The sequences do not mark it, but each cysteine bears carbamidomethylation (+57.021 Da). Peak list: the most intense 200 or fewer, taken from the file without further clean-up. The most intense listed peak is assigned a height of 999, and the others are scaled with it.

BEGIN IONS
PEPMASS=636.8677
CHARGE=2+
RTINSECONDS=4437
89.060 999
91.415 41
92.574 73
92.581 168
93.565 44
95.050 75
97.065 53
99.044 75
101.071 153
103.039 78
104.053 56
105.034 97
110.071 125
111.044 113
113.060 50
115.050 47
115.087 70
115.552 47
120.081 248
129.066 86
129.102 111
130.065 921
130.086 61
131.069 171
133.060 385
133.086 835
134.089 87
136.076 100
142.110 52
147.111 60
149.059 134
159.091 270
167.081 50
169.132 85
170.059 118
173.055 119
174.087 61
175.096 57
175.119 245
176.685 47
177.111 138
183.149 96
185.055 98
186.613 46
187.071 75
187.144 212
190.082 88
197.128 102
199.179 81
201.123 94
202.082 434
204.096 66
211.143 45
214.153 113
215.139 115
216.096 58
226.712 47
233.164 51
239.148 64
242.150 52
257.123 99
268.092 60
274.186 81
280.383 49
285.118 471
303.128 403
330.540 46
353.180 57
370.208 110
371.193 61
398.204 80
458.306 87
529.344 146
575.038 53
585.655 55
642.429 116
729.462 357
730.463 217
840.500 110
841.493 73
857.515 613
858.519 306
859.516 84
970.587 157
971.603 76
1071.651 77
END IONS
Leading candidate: NSTLPKAIVSSR - fairly confident
Formula: C54H97N17O18
Monoisotopic mass: 1271.7197 Da
Precursor error: +0.9 ppm
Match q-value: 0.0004
Source protein: Intermembrane lipid transfer protein VPS13C (VPS13C, Q709C8)
Protein positions: 1066-1077
Taxon: Homo sapiens
Measured neutral mass: 1271.721 Da
Order not fixed by the main ion series: N1-S2, P5-S11
Interpreted peaks: 174.087 a2, 175.119 y1, 185.055 b2-NH3, 202.082 b2, 285.118 b3-H2O, 303.128 b3, 398.204 b4-H2O, 840.500 y8-NH3, 857.515 y8, 858.519 y8 iso1, 859.516 y8 iso2, 970.587 y9, 1071.651 y10

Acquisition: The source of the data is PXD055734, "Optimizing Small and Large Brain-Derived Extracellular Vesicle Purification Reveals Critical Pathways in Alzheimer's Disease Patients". The analysed material came from Homo sapiens. Sample details: material: brain-derived extracellular vesicles (prefrontal cortex, post-mortem); clinical group: non-demented control; extract: enriched-small extracellular vesicles; brain dissociation enzyme: collagenase. Digestion enzyme: trypsin. These are HCD spectra acquired on Q Exactive.